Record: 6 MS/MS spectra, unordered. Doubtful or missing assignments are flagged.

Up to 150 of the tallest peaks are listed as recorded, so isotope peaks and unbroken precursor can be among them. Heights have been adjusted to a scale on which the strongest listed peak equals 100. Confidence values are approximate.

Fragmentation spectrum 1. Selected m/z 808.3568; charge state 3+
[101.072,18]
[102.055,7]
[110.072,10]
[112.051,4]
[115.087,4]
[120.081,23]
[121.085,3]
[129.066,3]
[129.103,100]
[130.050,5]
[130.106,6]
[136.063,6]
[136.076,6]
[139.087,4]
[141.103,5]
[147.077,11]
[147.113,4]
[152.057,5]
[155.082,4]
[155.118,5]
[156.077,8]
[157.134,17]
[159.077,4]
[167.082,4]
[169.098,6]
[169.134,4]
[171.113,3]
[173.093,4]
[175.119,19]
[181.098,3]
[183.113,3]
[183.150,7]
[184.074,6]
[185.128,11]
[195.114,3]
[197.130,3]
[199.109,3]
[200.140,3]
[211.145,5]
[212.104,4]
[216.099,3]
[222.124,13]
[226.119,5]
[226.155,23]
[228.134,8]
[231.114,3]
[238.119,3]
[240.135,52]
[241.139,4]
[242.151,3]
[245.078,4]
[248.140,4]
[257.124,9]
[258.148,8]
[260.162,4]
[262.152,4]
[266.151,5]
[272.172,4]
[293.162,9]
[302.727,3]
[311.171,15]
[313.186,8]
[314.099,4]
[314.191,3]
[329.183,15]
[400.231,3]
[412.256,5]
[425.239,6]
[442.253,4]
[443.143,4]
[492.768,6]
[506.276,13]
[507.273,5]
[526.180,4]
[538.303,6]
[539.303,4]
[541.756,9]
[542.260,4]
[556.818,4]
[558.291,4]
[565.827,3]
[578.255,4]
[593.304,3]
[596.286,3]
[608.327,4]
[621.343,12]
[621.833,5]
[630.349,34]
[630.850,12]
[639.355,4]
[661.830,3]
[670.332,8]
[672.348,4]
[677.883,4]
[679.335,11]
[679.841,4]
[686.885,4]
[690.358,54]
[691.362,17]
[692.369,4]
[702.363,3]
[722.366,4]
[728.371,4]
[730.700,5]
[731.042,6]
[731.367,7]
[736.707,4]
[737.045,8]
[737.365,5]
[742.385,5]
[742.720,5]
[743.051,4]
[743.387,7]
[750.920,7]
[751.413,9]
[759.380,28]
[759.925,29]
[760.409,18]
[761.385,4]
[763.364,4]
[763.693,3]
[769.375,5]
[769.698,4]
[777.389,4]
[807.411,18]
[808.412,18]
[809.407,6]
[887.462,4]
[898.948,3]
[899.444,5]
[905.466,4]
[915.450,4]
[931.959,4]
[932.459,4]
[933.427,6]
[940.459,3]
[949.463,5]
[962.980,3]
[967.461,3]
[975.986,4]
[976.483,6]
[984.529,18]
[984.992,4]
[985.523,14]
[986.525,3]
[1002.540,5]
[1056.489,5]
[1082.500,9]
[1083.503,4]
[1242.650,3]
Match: EKATS(+79.97)DEEIEKPKS(+79.97)PSPFSR selected as M+1
Confidence: 0.65
Other candidates: EKAT(+79.97)SDEEIEKPKS(+79.97)PSPFSR selected as M+1 (prob. 0.35)
Measured neutral mass: 2422.049 Da (M+1 peak)
Marked peaks (first sequence): 102.055 a1 | 120.081 immonium F | 121.085 immonium F isotope | 175.119 y1 | 240.135 b2-H2O | 241.139 b2-H2O isotope | 258.148 b2 | 262.152 y2 | 311.171 b3-H2O | 329.183 b3 | 492.768 y9-H3PO4 2+ | 506.276 y4 | 541.756 y9 2+ | 542.260 y9 2+ isotope | 556.818 y10-H3PO4 2+ | 593.304 y5 | 621.343 y11-H3PO4 2+ | 670.332 y11 2+ | 672.348 y6-H2O | 677.883 y12-H3PO4 2+ | 690.358 y6 | 691.362 y6 isotope | 692.369 y6 2nd isotope | 759.380 y7-H3PO4 | 887.462 y8-H3PO4 | 967.461 y8-H2O | 984.529 y9-H3PO4 | 1082.500 y9 | 1083.503 y9 isotope

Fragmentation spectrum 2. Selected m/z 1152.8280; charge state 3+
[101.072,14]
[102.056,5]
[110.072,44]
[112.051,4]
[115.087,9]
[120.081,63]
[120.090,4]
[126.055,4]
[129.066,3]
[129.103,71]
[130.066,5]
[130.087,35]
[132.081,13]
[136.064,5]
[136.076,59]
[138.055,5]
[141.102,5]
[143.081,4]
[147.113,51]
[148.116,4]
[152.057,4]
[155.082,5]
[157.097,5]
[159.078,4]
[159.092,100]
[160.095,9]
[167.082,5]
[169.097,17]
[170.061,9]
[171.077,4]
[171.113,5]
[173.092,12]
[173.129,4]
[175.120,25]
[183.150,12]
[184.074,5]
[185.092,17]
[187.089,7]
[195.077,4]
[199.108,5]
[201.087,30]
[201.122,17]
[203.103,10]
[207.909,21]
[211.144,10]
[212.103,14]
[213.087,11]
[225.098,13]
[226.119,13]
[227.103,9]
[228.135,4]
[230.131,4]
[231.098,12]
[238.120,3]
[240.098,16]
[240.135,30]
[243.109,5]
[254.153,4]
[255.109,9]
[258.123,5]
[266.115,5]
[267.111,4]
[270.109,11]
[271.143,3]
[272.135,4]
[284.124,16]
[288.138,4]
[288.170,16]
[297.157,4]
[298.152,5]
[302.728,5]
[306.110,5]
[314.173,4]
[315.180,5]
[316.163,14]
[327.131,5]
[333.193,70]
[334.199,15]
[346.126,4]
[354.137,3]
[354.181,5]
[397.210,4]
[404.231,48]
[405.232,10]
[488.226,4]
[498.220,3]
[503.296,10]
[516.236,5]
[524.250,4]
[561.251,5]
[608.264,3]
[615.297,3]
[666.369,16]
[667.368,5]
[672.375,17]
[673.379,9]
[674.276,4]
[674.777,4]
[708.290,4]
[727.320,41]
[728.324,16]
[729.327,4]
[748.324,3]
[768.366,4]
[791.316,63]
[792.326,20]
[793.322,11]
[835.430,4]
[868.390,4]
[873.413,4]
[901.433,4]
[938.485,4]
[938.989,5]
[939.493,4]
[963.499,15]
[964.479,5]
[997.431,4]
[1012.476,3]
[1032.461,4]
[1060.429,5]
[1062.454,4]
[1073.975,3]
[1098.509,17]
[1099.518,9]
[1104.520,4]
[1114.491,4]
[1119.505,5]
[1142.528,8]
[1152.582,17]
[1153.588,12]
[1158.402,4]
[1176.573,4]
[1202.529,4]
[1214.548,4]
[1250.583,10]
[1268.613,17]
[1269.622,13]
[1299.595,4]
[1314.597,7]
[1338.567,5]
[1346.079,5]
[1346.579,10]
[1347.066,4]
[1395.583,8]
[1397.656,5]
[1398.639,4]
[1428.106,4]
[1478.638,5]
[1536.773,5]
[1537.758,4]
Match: DRTGMM(+15.99)T(+79.97)PGDFASLQESHEGLSTEDYVAWK selected as M+2
Confidence: 0.70
Other candidates: DRTGM(+15.99)MT(+79.97)PGDFASLQESHEGLSTEDYVAWK selected as M+2 (prob. 0.15); other (prob. 0.15)
Measured neutral mass: 3455.462 Da (M+2 peak)
Marked peaks (first sequence): 101.072 immonium Q | 102.056 immonium E | 110.072 immonium H | 120.081 immonium F | 129.103 y1-H2O | 130.087 y1-NH3 | 136.076 immonium Y | 147.113 y1 | 148.116 y1 isotope | 155.082 internal PG | 159.078 internal TG | 159.092 immonium W | 160.095 immonium W isotope | 171.113 internal GL | 173.129 internal SL-CO | 201.122 internal SL | 203.103 internal TE-CO | 213.087 internal TE-H2O | 225.098 internal SH | 230.131 internal AW-CO | 231.098 internal TE | 255.109 b2-NH3 | 258.123 internal AW | 267.111 internal HE | 270.109 internal PGD | 272.135 b2 | 315.180 y2-H2O | 316.163 y2-NH3 | 333.193 y2 | 334.199 y2 isotope | 346.126 b6-NH3 2+ | 404.231 y3 | 405.232 y3 isotope | 503.296 y4 | 561.251 b5 | 666.369 y5 | 667.368 y5 isotope | 708.290 b6 | 791.316 b7-H3PO4 | 792.326 b7-H3PO4 isotope | 793.322 b7-H3PO4 2nd isotope | 868.390 b16-H3PO4 2+ | 1060.429 b10-H3PO4 | 1098.509 y9 | 1099.518 y9 isotope | 1119.505 precursor-H3PO4 3+ | 1158.402 b10 | 1250.583 y11-H2O | 1268.613 y11 | 1269.622 y11 isotope | 1346.079 b25-H3PO4 2+ | 1346.579 b25-H3PO4 2+ isotope | 1397.656 y12 | 1398.639 y25-H3PO4 2+ | 1478.638 b14-H3PO4

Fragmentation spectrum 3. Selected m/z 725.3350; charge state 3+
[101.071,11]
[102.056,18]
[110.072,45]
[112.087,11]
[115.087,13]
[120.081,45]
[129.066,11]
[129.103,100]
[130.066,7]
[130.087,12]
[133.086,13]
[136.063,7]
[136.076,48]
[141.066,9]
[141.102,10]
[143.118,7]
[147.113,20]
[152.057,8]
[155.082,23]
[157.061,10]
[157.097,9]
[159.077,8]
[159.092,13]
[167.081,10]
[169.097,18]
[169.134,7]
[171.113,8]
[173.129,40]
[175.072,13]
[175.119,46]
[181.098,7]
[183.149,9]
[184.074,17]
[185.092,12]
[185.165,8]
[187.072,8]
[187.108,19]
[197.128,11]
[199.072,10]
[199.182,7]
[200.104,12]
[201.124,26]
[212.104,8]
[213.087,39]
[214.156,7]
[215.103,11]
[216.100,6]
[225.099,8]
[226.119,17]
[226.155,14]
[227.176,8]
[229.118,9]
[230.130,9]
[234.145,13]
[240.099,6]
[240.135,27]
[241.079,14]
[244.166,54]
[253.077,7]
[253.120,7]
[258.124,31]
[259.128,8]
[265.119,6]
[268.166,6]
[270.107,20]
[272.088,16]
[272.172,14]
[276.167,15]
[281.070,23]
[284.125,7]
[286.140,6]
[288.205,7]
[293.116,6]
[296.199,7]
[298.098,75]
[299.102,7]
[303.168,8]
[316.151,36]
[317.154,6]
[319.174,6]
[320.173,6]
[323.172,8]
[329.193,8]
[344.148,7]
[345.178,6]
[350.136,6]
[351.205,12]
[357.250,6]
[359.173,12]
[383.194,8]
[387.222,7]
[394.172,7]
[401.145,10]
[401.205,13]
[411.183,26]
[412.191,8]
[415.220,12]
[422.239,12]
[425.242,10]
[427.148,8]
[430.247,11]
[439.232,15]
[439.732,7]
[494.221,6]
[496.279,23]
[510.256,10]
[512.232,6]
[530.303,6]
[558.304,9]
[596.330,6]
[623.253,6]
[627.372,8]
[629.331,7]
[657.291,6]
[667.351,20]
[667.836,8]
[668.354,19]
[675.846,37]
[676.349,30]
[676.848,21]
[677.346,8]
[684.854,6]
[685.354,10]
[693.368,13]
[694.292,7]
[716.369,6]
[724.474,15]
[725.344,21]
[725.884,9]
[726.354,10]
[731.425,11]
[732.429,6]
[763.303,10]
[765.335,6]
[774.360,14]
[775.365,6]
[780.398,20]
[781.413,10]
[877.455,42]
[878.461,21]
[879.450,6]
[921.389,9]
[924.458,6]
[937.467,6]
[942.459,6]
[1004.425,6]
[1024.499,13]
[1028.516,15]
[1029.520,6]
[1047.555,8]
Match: SSDPALSHS(+79.97)YGLPSYQNLR selected as M+2
Confidence: 0.30
Other candidates: SSDPALSHSY(+79.97)GLPSYQNLR selected as M+2 (prob. 0.20); SSDPALS(+79.97)HSYGLPSYQNLR selected as M+2 (prob. 0.20); other (prob. 0.30)
Measured neutral mass: 2172.983 Da (M+2 peak)
Marked peaks (first sequence): 101.071 immonium Q | 110.072 immonium H | 112.087 immonium R-NH3 | 136.076 immonium Y | 157.061 b2-H2O | 175.072 b2 | 175.119 y1 | 272.088 b3-H2O | 288.205 y2 | 439.232 y7 2+ | 439.732 y7 2+ isotope | 530.303 y4 | 693.368 y5 | 780.398 y6 | 877.455 y7 | 878.461 y7 isotope | 1047.555 y9

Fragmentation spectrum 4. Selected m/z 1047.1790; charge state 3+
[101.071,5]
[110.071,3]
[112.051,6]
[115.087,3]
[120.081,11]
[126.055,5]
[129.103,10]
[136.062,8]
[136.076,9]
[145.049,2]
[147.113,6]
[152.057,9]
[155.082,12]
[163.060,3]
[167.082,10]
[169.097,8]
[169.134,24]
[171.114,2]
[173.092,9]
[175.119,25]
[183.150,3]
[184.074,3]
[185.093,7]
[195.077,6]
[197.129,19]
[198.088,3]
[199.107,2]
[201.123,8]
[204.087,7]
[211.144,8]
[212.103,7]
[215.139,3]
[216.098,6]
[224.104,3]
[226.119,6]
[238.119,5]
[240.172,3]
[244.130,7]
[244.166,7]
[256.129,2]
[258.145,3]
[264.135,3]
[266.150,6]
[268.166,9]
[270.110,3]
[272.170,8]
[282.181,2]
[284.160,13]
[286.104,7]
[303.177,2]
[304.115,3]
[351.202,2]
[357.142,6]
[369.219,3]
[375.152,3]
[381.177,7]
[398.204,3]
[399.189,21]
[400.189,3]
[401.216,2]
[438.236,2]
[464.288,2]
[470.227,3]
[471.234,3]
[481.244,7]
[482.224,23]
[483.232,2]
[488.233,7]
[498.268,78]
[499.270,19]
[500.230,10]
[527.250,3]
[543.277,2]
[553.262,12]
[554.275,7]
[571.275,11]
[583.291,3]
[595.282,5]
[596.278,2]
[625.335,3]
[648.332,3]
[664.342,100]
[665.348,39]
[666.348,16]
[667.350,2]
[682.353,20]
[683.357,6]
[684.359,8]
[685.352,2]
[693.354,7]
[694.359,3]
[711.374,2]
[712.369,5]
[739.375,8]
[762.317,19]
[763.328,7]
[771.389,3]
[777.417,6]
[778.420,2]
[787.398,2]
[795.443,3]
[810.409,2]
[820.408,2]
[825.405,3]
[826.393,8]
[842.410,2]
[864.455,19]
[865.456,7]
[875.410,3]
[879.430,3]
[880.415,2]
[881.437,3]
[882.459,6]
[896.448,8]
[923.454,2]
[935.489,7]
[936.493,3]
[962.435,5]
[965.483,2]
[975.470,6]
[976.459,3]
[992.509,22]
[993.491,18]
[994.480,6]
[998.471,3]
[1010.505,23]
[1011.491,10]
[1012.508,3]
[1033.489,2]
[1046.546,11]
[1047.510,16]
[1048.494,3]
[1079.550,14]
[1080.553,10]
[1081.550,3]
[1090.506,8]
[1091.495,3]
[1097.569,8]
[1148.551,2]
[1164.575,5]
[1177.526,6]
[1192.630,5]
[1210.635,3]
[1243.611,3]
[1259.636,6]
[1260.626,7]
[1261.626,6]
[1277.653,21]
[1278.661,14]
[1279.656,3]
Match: SPSPGTLANANPGLPVSDTALSGASLPS(+79.97)PPER selected as M+2
Confidence: 0.98
Calculated monoisotopic mass: 3136.5078 Da
Measured neutral mass: 3138.515 Da (M+2 peak)
Order not shown by the fragments: S1-P2, S3-T6, L7-A8, P12-G13, P15-L21, P27-S28, P30-E31
Marked peaks: 155.082 internal PG | 167.082 b2-H2O | 169.134 internal PV-CO | 171.114 internal GL | 173.092 internal TA | 175.119 y1 | 183.150 internal LP-CO | 185.093 b2 | 197.129 internal PV | 198.088 internal SGA-H2O | 201.123 internal LS | 211.144 internal LP | 212.103 internal NP | 215.139 internal TL | 216.098 internal SGA | 238.119 internal PGT-H2O | 244.130 a3 | 256.129 internal PGT | 258.145 internal LSG | 266.150 internal PVS-H2O | 268.166 internal PGL | 284.160 internal PVS | 286.104 internal SDT-H2O | 304.115 internal SDT | 375.152 internal SDTA | 399.189 internal PVSD | 400.189 internal PVSD isotope | 401.216 y3 | 464.288 internal PGLPV | 481.244 y4-NH3 | 498.268 y4 | 499.270 y4 isotope | 527.250 b6 | 571.275 internal PVSDTA | 664.342 y6-H3PO4 | 665.348 y6-H3PO4 isotope | 666.348 y6-H3PO4 2nd isotope | 667.350 y6-H3PO4 3rd isotope | 693.354 b8-H2O | 694.359 b8-H2O isotope | 711.374 b8 | 762.317 y6 | 777.417 y7-H3PO4 | 778.420 y7-H3PO4 isotope | 825.405 b9 | 864.455 y8-H3PO4 | 865.456 y8-H3PO4 isotope | 875.410 y7 | 879.430 b10-NH3 | 896.448 b10 | 935.489 y9-H3PO4 | 936.493 y9-H3PO4 isotope | 962.435 y8 | 992.509 y10-H3PO4 | 1010.505 b11 | 1033.489 y9 | 1079.550 y11-H3PO4 | 1080.553 y11-H3PO4 isotope | 1081.550 y11-H3PO4 2nd isotope | 1090.506 y10 | 1148.551 y23-NH3 2+ | 1164.575 b13 | 1177.526 y11 | 1192.630 y12-H3PO4 | 1259.636 b14-H2O | 1260.626 b14-NH3 | 1261.626 b14-NH3 isotope | 1277.653 b14 | 1278.661 b14 isotope | 1279.656 b14 2nd isotope

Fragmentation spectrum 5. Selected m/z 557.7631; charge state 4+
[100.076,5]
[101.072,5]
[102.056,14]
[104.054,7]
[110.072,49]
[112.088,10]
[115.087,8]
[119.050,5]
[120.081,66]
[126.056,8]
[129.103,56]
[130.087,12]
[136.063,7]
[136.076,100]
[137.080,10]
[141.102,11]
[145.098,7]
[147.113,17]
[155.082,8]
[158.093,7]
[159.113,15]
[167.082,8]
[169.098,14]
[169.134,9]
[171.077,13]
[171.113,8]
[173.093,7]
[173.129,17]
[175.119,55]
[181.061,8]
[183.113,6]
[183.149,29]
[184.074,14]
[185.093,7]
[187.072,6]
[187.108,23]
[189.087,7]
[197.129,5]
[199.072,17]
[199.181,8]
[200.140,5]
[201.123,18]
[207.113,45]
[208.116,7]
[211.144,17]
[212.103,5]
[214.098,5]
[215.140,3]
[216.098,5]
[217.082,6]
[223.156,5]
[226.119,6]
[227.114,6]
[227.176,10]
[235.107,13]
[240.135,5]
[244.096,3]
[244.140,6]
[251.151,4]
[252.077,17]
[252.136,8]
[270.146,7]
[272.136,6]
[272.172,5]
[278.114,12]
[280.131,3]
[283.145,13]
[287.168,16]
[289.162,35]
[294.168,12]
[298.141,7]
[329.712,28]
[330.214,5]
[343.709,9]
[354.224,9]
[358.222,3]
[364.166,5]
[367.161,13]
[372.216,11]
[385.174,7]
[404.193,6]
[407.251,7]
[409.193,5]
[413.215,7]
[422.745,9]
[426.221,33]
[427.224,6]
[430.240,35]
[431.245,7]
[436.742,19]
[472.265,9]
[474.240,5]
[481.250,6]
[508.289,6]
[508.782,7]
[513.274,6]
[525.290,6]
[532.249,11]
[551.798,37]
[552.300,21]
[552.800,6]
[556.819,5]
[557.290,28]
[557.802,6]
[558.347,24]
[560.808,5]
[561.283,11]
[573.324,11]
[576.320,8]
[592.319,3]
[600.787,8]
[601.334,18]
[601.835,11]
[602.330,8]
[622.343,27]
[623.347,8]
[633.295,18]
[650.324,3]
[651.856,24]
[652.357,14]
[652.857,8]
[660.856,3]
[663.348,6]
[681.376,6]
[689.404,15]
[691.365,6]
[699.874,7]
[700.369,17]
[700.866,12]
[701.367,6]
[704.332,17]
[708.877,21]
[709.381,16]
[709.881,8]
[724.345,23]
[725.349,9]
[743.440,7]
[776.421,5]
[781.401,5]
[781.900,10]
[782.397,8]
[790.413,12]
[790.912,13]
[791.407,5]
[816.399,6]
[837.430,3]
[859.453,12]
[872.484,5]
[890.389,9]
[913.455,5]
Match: ESVSFYNTVSRPAS(+79.97)PVGGHR selected as M+1
Confidence: 0.95
Calculated monoisotopic mass: 2226.0219 Da
Measured neutral mass: 2227.023 Da (M+1 peak)
Order not shown by the fragments: E1-S2, V3-T8, S10-S14, G17-H19
Marked peaks: 102.056 a1 | 110.072 immonium H | 112.088 immonium R-NH3 | 120.081 immonium F | 136.076 immonium Y | 137.080 immonium Y isotope | 158.093 y1-NH3 | 175.119 y1 | 189.087 a2 | 199.072 b2-H2O | 217.082 b2 | 294.168 y2-H2O | 298.141 b3-H2O | 385.174 b4-H2O | 409.193 y4-NH3 | 426.221 y4 | 427.224 y4 isotope | 525.290 y5 | 551.798 y11-H3PO4 2+ | 552.300 y11-H3PO4 2+ isotope | 552.800 y11-H3PO4 2+ 2nd isotope | 600.787 y11 2+ | 601.334 y12-H3PO4 2+ | 601.835 y12-H3PO4 2+ isotope | 622.343 y6 | 623.347 y6 isotope | 650.324 y12 2+ | 651.856 y13-H3PO4 2+ | 652.357 y13-H3PO4 2+ isotope | 652.857 y13-H3PO4 2+ 2nd isotope | 691.365 y7-H3PO4 | 708.877 y14-H3PO4 2+ | 709.381 y14-H3PO4 2+ isotope | 709.881 y14-H3PO4 2+ 2nd isotope | 790.413 y15-H3PO4 2+ | 790.912 y15-H3PO4 2+ isotope | 791.407 y15-H3PO4 2+ 2nd isotope | 859.453 y9-H3PO4

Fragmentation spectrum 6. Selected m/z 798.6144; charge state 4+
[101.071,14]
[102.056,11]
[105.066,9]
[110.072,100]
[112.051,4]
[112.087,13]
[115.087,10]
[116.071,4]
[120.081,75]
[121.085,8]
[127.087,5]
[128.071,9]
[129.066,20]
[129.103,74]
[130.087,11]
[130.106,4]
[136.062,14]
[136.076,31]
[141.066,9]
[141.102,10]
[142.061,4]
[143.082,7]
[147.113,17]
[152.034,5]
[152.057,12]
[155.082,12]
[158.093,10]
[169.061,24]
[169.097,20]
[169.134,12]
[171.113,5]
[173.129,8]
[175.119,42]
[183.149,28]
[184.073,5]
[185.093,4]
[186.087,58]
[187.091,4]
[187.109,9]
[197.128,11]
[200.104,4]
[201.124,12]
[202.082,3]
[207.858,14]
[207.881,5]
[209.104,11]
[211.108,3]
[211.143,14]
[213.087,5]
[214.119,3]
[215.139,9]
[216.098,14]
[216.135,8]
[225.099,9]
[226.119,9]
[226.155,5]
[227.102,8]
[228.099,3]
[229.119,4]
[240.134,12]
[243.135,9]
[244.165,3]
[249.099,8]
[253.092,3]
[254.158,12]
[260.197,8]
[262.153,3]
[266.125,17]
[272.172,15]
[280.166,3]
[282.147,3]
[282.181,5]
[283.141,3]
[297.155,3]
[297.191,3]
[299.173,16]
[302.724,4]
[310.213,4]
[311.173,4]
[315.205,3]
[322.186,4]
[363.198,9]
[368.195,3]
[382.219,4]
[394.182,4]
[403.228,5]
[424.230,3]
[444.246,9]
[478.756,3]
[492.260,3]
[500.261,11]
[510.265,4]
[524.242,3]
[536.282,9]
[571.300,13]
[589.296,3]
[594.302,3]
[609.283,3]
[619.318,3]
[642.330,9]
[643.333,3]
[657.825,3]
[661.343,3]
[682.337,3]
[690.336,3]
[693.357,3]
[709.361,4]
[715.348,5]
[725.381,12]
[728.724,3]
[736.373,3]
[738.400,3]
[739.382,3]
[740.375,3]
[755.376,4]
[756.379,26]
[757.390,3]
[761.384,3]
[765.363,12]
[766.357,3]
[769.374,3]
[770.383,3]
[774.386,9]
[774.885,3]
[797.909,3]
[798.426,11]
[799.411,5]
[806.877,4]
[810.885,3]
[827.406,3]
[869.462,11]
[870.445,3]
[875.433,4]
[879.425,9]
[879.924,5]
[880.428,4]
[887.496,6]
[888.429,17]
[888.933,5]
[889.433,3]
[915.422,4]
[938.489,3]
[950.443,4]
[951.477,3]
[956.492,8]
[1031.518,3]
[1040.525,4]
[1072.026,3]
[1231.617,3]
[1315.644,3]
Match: GQLEEQHQPIALHS(+79.97)QSSM(+15.99)HSLNAAHTSR selected as M+1
Confidence: 0.30
Other candidates: GQLEEQHQPIALHSQSS(+79.97)M(+15.99)HSLNAAHTSR selected as M+1 (prob. 0.25); GQLEEQHQPIALHSQS(+79.97)SM(+15.99)HSLNAAHTSR selected as M+1 (prob. 0.15); GQLEEQHQPIALHS(+79.97)Q(+0.98)SSM(+15.99)HSLNAAHTSR (prob. 0.10); other (prob. 0.20)
Measured neutral mass: 3190.428 Da (M+1 peak)
Marked peaks (first sequence): 101.071 immonium Q | 102.056 immonium E | 110.072 immonium H | 112.087 immonium R-NH3 | 158.093 a2 | 169.061 b2-NH3 | 175.119 y1 | 186.087 b2 | 187.091 b2 isotope | 262.153 y2 | 282.147 b3-NH3 | 282.181 internal PIA | 299.173 b3 | 322.186 internal ALH | 363.198 y3 | 394.182 internal QHQ | 478.756 y9 2+ | 500.261 y4 | 524.242 b9 2+ | 571.300 y5 | 642.330 y6 | 643.333 y6 isotope | 756.379 y7 | 869.462 y8 | 938.489 y9-H2O | 950.443 b8 | 956.492 y9 | 1072.026 y20-H3PO4 2+ | 1231.617 b11

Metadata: organism=Neurospora crassa. The digestion used trypsin. The data come from Q Exactive.